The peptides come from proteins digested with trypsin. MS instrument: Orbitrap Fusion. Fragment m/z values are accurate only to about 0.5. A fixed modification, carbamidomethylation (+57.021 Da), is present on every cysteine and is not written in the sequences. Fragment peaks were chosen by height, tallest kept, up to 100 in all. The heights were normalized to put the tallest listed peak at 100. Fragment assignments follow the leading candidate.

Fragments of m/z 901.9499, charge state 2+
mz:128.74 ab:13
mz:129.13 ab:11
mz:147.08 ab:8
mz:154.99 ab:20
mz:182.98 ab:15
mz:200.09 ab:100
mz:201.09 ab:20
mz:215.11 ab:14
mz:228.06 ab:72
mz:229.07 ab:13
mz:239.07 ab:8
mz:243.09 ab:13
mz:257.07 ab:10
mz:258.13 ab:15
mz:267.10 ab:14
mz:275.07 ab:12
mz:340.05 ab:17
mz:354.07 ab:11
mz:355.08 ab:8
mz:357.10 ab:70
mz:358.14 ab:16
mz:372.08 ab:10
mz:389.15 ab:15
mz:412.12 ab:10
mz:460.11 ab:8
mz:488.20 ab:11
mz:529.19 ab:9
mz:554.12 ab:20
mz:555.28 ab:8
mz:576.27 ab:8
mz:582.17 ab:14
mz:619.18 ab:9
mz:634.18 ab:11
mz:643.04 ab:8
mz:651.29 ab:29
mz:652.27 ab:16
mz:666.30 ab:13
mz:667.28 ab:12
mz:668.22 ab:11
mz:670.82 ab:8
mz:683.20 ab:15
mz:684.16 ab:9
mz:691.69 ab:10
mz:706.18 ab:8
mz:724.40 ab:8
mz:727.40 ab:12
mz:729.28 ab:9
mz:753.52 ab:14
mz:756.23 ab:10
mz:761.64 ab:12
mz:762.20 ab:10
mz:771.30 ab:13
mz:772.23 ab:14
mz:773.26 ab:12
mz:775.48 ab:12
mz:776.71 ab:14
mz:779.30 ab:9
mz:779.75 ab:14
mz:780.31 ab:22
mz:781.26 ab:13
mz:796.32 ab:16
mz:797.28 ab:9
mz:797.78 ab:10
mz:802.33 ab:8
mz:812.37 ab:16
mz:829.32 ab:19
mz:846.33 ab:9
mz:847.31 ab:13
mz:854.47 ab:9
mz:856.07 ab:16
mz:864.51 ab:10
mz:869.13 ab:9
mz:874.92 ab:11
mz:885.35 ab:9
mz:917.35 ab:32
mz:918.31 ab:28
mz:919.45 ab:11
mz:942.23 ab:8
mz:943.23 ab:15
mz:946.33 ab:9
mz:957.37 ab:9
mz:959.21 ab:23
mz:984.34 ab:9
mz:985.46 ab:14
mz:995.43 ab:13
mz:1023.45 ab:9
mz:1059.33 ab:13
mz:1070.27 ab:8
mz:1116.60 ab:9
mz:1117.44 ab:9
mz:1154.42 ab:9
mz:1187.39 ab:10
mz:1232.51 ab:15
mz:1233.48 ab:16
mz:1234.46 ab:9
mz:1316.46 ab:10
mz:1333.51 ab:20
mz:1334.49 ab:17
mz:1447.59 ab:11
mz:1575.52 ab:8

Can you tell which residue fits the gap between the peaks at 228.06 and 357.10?
The two peaks differ by 129.04; this matches glutamate (E), residue mass 129.04.

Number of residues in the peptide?
Number of residues: 15.

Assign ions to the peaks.
- y1, 147.08
- y2, 275.07
- y3, 389.15
- y4, 488.20
- y5, 651.29
- y6, 780.31
- y7, 917.35
- y9, 1117.44
- y10, 1232.51
- y11, 1333.51
- b2, 228.06
- b3, 357.10
- b9, 1023.45
- y2-H2O, 257.07
- y3-NH3, 372.08
- b3-NH3, 340.05
- b5-NH3, 554.12
- b7-NH3, 756.23
- a2, 200.09
- b3 iso1, 358.14
- b5-NH3 iso1, 555.28
- y5 iso1, 652.27
- y6 iso1, 781.26
- y11 iso1, 1334.49

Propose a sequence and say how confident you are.
  NIEITDSIHEYVNQK [0.99]